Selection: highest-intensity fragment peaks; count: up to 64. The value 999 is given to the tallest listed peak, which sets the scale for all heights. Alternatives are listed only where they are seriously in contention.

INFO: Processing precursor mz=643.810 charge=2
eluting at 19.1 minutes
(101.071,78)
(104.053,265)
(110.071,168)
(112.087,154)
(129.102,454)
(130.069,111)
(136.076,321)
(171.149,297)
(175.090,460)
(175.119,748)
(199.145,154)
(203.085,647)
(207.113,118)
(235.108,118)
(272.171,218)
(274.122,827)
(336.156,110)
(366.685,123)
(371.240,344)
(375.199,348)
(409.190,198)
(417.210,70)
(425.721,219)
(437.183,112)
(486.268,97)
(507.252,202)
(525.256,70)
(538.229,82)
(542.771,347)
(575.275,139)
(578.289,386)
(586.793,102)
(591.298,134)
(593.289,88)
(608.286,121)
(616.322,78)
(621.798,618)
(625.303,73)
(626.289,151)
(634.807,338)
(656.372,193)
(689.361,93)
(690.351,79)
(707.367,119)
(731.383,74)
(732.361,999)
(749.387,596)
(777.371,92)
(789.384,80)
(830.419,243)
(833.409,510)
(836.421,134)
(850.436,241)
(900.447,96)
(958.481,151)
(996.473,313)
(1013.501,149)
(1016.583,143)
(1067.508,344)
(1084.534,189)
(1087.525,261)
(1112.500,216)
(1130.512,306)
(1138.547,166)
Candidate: MAAYTPC(+71.04)FRR
Estimated confidence: 0.70
Other contenders: something else (prob. 0.30)
Neutral mass: 1285.605 Da
Peak labels: 175.119 is y1 | 749.387 is y5 | 375.199 is y5 2+ | 850.436 is y6 | 425.721 is y6 2+ | 1013.501 is y7 | 507.252 is y7 2+ | 1084.534 is y8 | 542.771 is y8 2+ | 578.289 is y9 2+ | 203.085 is b2 | 274.122 is b3 | 437.183 is b4 | 538.229 is b5 | 1112.500 is b9 | 732.361 is y5-NH3 | 366.685 is y5-NH3 2+ | 833.409 is y6-NH3 | 417.210 is y6-NH3 2+ | 996.473 is y7-NH3 | 1067.508 is y8-NH3 | 1138.547 is y9-NH3 | 175.090 is a2 | 409.190 is a4 | 634.807 is precursor-H2O 2+ | 207.113 is int AY-CO | 235.108 is int AY | 336.156 is int AYT | 575.275 is int PC(+71.04)FR | 104.053 is immonium M | 112.087 is immonium R-NH3 | 136.076 is immonium Y

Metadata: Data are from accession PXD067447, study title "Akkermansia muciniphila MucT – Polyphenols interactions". The sample is from Akkermansia muciniphila ATCC BAA-835. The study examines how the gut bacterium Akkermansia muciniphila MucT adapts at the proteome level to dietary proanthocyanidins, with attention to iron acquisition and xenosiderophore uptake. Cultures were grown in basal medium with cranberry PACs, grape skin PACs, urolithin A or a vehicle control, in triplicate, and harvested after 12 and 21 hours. Conditions of this sample: strain: MucT (ATCC BAA-835); material: cells; medium: basal medium; treatment: vehicle control; time: 21 h. The proteins had been digested by trypsin. Run on Orbitrap Exploris 480, fragmented with HCD.